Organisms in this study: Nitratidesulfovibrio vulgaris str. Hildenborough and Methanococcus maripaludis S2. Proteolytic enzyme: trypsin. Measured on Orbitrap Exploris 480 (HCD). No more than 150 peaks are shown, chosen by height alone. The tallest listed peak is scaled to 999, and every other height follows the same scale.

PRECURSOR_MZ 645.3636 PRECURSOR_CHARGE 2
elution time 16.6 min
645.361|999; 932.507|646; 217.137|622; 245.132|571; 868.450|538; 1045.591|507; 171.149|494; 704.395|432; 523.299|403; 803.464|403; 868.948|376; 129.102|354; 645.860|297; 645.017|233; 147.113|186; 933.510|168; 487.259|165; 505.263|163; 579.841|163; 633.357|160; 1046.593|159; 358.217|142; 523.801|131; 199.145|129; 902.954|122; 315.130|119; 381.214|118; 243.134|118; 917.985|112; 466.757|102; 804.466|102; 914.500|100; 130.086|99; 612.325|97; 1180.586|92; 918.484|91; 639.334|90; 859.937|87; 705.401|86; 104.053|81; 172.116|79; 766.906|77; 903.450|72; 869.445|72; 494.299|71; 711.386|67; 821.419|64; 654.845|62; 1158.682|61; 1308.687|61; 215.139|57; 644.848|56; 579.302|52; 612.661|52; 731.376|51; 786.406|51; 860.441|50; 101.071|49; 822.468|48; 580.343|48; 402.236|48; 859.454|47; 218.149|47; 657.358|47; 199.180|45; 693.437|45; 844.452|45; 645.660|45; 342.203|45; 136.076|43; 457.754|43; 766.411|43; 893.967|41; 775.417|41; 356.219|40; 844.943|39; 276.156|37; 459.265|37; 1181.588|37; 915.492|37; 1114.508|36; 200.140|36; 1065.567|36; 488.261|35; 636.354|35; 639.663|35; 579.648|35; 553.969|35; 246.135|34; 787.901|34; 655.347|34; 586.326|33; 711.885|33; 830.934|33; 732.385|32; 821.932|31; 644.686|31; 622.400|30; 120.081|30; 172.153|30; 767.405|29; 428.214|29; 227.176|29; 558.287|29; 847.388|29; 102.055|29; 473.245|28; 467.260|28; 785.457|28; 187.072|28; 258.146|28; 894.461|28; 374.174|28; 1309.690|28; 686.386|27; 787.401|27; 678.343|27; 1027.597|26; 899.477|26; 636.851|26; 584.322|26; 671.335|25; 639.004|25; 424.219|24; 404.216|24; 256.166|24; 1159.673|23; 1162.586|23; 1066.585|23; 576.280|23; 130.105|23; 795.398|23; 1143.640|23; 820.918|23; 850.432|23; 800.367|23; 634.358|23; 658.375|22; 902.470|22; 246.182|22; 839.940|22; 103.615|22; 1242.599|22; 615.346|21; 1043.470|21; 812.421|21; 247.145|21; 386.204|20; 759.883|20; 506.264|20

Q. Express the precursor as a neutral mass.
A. 1288.713 Da, calculated as (m/z − 1.00728) × 2.

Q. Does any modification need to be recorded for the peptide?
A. No modifications to list.

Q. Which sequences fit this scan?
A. {"MLIEVAKTQEK": "99%"}

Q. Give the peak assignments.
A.
- precursor++, 645.361
- y8, 932.507
- a2, 217.137
- b2, 245.132
- y9, 1045.591
- y6, 704.395
- y9++, 523.299
- y7, 803.464
- y1-H2O, 129.102
- precursor++ isotope, 645.860
- y1, 147.113
- y8 isotope, 933.510
- b4, 487.259
- y4, 505.263
- y10++, 579.841
- y5, 633.357
- y9 isotope, 1046.593
- b3, 358.217
- y9++ isotope, 523.801
- IE internal, 243.134
- y8++, 466.757
- y7 isotope, 804.466
- y8-H2O, 914.500
- y1-NH3, 130.086
- y6 isotope, 705.401
- imm M, 104.053
- y10, 1158.682
- IE-CO internal, 215.139
- imm Q, 101.071
- y10++ isotope, 580.343
- y7++, 402.236
- LI-CO internal, 199.180
- IEV internal, 342.203
- y8-H2O++, 457.754
- LIE internal, 356.219
- y2, 276.156
- a4, 459.265
- AK internal, 200.140
- b4 isotope, 488.261
- precursor-H2O++, 636.354
- b2 isotope, 246.135
- b5, 586.326
- LI internal, 227.176
- imm E, 102.055
- y8++ isotope, 467.260
- b7, 785.457
- y2-H2O, 258.146
- y6-H2O, 686.386
- precursor-H2O++ isotope, 636.851
- y3, 404.216
- y1-H2O isotope, 130.105
- y5 isotope, 634.358
- y5-H2O, 615.346
- y3-H2O, 386.204
- y4 isotope, 506.264
Another precursor seems to contribute: VVGEQLKDNEEAKIYAK, 3+, precursor 645.35. Ions: b2 199.145, y2 218.149, b3 256.166, y3 381.214, y4 494.299, y7 822.468, y9 1065.567, y10 1180.586, y11 1308.687